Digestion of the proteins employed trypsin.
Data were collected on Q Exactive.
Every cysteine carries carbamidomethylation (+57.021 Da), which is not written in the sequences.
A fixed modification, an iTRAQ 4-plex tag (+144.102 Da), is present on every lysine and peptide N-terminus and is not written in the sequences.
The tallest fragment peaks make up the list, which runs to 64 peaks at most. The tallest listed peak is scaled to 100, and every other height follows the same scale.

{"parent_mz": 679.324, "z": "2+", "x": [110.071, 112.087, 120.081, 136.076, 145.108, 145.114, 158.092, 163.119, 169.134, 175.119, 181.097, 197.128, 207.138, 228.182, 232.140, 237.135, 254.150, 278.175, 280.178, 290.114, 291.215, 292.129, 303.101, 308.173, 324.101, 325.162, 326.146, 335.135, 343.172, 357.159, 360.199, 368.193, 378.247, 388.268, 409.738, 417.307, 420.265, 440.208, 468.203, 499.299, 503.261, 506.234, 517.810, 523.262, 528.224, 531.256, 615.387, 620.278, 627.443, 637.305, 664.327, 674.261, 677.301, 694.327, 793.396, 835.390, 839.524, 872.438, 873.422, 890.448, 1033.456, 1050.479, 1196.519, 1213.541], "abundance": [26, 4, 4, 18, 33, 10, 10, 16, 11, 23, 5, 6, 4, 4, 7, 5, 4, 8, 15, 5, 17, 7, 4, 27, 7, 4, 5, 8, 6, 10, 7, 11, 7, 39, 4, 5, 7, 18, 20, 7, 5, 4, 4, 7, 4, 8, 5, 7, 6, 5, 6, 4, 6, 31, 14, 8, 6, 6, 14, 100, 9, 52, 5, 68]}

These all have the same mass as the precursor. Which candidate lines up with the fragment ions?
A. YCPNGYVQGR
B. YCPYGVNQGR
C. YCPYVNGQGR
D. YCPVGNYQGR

The answer is D. The b and y ions that match come to 8 for A, 8 for B, 9 for C and 13 for D.

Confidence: very high
Fragment annotation: y1 (175.119), y2 (232.140), y3 (360.199), y4 (523.262), y5 (637.305), y6 (694.327), y7 (793.396), y8 (890.448), y9 (1050.479), b1 (308.173), b2 (468.203), b4 (664.327), b6 (835.390), y1-NH3 (158.092), y3-NH3 (343.172), y4-NH3 (506.234), y5-NH3 (620.278), y6-NH3 (677.301), y8-NH3 (873.422), y9-NH3 (1033.456), a1 (280.178), a2 (440.208), PV-CO internal (169.134), PV internal (197.128), PVG internal (254.150), YQ internal (292.129), GNY internal (335.135), CPV internal (357.159), PVGN internal (368.193), PVGNY internal (531.256), immonium R-NH3 (112.087), immonium Y (136.076), whole tag (145.108)